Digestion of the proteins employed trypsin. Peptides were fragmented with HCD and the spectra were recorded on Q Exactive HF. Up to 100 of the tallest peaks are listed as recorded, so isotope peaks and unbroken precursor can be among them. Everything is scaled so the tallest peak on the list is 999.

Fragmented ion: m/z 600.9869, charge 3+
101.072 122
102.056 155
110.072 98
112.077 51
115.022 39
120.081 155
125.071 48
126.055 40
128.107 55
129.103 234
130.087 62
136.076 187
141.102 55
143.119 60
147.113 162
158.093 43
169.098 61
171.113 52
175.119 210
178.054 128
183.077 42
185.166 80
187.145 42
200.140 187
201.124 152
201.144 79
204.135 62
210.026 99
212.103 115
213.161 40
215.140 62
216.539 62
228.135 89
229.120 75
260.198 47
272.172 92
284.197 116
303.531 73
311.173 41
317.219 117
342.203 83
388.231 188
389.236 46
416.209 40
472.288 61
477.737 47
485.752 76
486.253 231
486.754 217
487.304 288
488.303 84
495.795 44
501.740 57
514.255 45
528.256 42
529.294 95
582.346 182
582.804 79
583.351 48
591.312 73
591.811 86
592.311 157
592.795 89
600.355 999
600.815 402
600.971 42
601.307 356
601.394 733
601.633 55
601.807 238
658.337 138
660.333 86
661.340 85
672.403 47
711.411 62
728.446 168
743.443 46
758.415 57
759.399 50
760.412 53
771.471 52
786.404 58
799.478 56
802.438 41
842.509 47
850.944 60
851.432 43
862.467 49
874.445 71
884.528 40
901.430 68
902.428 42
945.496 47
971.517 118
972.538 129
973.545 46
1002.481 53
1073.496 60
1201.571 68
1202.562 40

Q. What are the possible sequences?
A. RMQIEQDTAQIVGGVR
Posterior probability: 0.99

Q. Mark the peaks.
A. y5 = 487.304, y1 = 175.119, y4 = 388.231, y7 = 728.446, imm. E = 102.056, b5 = 658.337, imm. Q = 101.072, b4 = 529.294, y5 13C = 488.303, b10 = 1201.571, b7 = 901.430, y7-NH3 = 711.411, b9 = 1073.496, b6 = 786.404, b8^2 = 501.740, y8 = 799.478, b8 = 1002.481, y4 13C = 389.236, y1-NH3 = 158.093, b7 13C = 902.428, b9-H2O^2 = 528.256, b3 = 416.209

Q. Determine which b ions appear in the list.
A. b3, b4, b5, b6, b7, b8, b9 and b10.

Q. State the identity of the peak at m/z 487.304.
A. The identity of the m/z 487.304 peak is y5: the last 5 residues (VGGVR), charge 1+.

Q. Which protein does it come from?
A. Chorismate synthase (aroC, A0ABT6TF72, Cohnella hashimotonis), residues 50 to 65.